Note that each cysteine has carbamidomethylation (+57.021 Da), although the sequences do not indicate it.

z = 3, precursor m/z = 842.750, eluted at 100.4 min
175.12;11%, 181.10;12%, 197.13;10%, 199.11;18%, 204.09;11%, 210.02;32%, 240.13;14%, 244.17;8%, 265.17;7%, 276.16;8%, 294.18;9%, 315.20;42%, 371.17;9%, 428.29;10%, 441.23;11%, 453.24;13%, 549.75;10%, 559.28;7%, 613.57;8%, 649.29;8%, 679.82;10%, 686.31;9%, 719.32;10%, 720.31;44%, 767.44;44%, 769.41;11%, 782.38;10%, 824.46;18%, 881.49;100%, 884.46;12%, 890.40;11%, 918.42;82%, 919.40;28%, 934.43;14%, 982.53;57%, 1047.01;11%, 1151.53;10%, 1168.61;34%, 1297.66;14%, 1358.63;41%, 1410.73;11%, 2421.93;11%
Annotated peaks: 315.20: y3 +PAK, 428.29: y4 +L, 767.44: y8, 824.46: y9 +G, 881.49: y10 +G, 982.53: y11 +T, 1168.61: y12 +W, 1297.66: y13 +E, 1410.73: y14 +L, 720.31: b7, 918.42: b9 +PT, 1358.63: b13, 679.82: b13(2+), 549.75: b11-H2O(2+), 181.10: internal-PT-H2O, 199.11: internal-PT, 441.23: internal-PTLE, 453.24: internal-PGGQL
Peptide candidates: {"RCSATGSPTPTLEWTGGPGGQLPAK": 0.90}
Mods: only the fixed ones | Calculated mass: 2525.2333 Da | Bond coverage: 11 of 24 | Source protein: Basement membrane-specific heparan sulfate proteoglycan core protein (HSPG2, P98160) | Neutral mass: 2525.228 Da

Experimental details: Organism of origin: Homo sapiens. Experimental condition: material: saphenous vein tissue; clinical group: varicose vein; extract: 4 M guanidine hydrochloride extract. Fragmentation mode: HCD.